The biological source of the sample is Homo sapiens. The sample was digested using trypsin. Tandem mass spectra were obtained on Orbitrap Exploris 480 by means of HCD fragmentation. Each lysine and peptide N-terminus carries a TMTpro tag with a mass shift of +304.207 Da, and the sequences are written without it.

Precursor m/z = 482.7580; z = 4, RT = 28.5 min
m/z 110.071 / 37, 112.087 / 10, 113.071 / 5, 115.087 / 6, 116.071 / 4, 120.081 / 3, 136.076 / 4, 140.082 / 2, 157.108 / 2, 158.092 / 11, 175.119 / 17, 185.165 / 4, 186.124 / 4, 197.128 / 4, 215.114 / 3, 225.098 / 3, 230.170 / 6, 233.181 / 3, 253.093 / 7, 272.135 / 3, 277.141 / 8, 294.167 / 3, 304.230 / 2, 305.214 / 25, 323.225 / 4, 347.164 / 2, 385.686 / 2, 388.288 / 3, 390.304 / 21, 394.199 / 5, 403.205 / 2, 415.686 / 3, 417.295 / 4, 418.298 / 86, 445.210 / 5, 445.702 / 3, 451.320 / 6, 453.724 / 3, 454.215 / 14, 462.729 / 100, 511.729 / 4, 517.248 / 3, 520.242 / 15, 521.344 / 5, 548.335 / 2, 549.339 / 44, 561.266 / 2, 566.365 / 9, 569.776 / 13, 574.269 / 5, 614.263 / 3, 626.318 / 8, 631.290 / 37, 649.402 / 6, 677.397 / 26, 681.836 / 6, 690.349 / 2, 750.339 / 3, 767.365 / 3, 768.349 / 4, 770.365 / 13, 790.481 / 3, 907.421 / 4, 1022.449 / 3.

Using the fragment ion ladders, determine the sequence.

The precursor has m/z 482.7580 and charge 4+, which gives a neutral mass of 1927.003 Da.

y ladder as read from the C-terminus, with water plus a proton (19.018) as the base:
y1 175.119: +156.101 = R
y? 403.205: +228.086 = a gap consistent with M + P, or N + N
y? 517.248: +114.043 = tentatively N, or G + G
y? 574.269: +57.021 = G
y? 631.290: +57.021 = G
The last y ion falls 1296.72 short of MH+, which corresponds to residues not identified by this step

b series | from N-terminus | start H+ (1.007):
b1 418.298: +417.291 = L/I with the terminal +304.21
b2 549.339: +131.041 = M
b3 677.397: +128.058 = Q
b4 790.481: +113.084 = L/I

The complement of y 631.290 lies 507.25 from b 790.481: residues not identified by this step

These singly charged ions give only part of the sequence: LMQL[507.25 Da]GG[114.043 Da][228.086 Da]R. Any L could be I.

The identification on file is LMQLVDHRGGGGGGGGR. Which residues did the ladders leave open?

Gap 507.25 -> VDHR (507.255)
Gap 114.043 -> GG (114.043)
Gap 228.086 -> GGGG (228.086)
Whole peptide: calculated 1927.013 Da, measured 1927.003.

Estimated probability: 99%
Peak annotations: imm. H = 110.071, imm. R-NH3 = 112.087, y1-H2O = 157.108, y1-NH3 = 158.092, y1 = 175.119, y2-NH3 = 215.114, internal DH-CO = 225.098, internal DH = 253.093, y3-NH3 = 272.135, internal HR = 294.167, cleaved tag = 305.214, y12^3+ = 347.164, y10-NH3^2+ = 385.686, a1 = 390.304, y10^2+ = 394.199, y5 = 403.205, b1 = 418.298, y11-NH3^2+ = 454.215, y11^2+ = 462.729, y12-NH3^2+ = 511.729, y7 = 517.248, y12^2+ = 520.242, a2 = 521.344, b2 = 549.339, y13-NH3^2+ = 561.266, y13^2+ = 569.776, y8 = 574.269, y9-NH3 = 614.263, y14^2+ = 626.318, y9 = 631.290, a3 = 649.402, b3 = 677.397, y15-NH3^2+ = 681.836, y15^2+ = 690.349, y10-NH3 = 770.365, b4 = 790.481, y11-NH3 = 907.421, y12-NH3 = 1022.449